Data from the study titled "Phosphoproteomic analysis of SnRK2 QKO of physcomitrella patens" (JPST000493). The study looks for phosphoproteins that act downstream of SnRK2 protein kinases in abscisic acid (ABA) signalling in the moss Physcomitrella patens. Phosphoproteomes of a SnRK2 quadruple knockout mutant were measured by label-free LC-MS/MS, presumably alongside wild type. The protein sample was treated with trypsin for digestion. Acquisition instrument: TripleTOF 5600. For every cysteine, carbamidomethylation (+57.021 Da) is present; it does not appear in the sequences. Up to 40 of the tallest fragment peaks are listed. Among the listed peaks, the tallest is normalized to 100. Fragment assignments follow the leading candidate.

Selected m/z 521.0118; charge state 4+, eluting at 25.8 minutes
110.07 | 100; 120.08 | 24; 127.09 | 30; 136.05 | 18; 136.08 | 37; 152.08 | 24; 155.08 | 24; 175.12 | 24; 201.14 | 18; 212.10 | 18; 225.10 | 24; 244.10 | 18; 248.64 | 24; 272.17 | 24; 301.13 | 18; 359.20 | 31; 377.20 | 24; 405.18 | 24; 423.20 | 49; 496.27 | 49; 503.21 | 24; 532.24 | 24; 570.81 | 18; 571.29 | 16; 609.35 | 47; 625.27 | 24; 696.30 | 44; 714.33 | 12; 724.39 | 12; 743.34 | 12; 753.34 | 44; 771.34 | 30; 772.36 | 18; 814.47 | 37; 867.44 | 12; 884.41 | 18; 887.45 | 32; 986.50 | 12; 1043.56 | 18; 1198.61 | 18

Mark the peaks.
imm. H (110.07) | imm. Y (136.08) | internal GP (155.08) | y1 (175.12) | b4(2+) (212.10) | internal HS (225.10) | y4(2+) (248.64) | y2 (272.17) | internal HY (301.13) | y3 (359.20) | b4 (423.20) | y4 (496.27) | internal PGVYD (532.24) | y5 (609.35) | b6-H2O (625.27) | b7-H2O (696.30) | b7 (714.33) | y6 (724.39) | b8-H2O (753.34) | b8 (771.34) | b9 (884.41) | y7 (887.45) | y8 (986.50)

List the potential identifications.
- EGVHYGAGIGPGVYDIHSPR, 0.99

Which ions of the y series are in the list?
y1, y2, y3, y4, y5, y6, y7 and y8.